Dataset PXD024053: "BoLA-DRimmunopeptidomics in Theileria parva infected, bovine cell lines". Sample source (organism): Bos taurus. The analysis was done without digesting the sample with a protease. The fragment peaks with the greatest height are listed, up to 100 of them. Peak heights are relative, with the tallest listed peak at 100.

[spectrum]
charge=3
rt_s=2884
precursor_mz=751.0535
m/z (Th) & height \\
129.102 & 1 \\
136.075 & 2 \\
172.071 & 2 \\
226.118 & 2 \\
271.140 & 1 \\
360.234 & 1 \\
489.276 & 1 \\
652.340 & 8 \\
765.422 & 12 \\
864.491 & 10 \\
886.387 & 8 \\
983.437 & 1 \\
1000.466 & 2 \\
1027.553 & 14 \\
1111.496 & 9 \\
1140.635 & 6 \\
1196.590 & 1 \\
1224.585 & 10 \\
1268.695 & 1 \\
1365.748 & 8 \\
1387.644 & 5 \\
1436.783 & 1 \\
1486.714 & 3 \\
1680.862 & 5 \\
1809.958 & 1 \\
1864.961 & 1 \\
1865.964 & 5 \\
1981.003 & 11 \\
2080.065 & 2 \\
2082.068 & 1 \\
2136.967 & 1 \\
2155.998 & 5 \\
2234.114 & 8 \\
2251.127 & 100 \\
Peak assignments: 360.23 is y(3), 489.28 is y(4), 652.34 is y(5), 765.42 is y(6), 864.49 is y(7), 1027.55 is y(8), 1140.64 is y(9), 1268.70 is y(10), 1365.75 is y(11), 1436.78 is y(12), 1680.86 is y(14), 1865.96 is y(16), 1981.00 is y(17), 2080.07 is y(18), 172.07 is b(2), 271.14 is b(3), 886.39 is b(9), 983.44 is b(10), 1111.50 is b(11), 1224.59 is b(12), 1387.64 is b(13), 1486.71 is b(14), 1196.59 is a(12), 2251.13 is prec, 226.12 is internal PQ, 136.08 is immonium Y
Plausible peptides:
- GNVDGKDEAPQLYVLYEKGR: firm, 99%
PTMs: none | Precursor error: +4.7 ppm | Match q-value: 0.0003 | Species: Bos taurus | Order not shown by the fragments: G1-N2, G5-K6, D7-E8, K18-R20